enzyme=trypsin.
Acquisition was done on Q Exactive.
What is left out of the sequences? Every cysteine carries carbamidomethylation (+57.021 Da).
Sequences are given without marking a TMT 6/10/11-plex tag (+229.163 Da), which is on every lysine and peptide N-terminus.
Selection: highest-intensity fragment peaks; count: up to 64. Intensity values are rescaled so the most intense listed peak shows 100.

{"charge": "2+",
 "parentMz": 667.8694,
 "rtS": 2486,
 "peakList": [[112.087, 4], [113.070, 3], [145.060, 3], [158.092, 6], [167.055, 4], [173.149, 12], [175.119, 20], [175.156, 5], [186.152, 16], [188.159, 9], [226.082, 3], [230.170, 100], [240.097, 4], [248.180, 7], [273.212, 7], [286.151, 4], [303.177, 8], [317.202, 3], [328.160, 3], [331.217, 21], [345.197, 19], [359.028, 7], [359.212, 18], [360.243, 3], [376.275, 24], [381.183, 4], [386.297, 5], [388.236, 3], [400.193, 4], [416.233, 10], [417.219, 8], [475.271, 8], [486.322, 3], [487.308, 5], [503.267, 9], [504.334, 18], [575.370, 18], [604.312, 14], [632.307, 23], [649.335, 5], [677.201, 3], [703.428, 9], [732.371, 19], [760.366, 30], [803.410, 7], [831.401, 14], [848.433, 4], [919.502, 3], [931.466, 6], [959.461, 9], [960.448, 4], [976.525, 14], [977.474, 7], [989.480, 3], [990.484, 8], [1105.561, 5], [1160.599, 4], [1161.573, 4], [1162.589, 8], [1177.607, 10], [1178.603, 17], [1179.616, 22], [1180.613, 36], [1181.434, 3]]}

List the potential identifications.
EGSEQAQK - near certain

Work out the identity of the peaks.
tag ion	230.170
b5	760.366
y1	376.275
b4	632.307
a1	331.217
a5	732.371
b1	359.212
y3	575.370
y2	504.334
b6	831.401
a4	604.312
y7	976.525
b2	416.233
b7	959.461
b3	503.267
y4	703.428
a3	475.271
a6	803.410
a7	931.466
y2-NH3	487.308
int(QAQ)	328.160
y6	919.502
a2	388.236
y2-H2O	486.322

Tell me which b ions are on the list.
b1, b2, b3, b4, b5, b6 and b7.

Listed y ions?
y1, y2, y3, y4, y6 and y7.

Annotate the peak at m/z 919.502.
m/z 919.502 is y6: the last 6 residues (SEQAQK), charge 1+.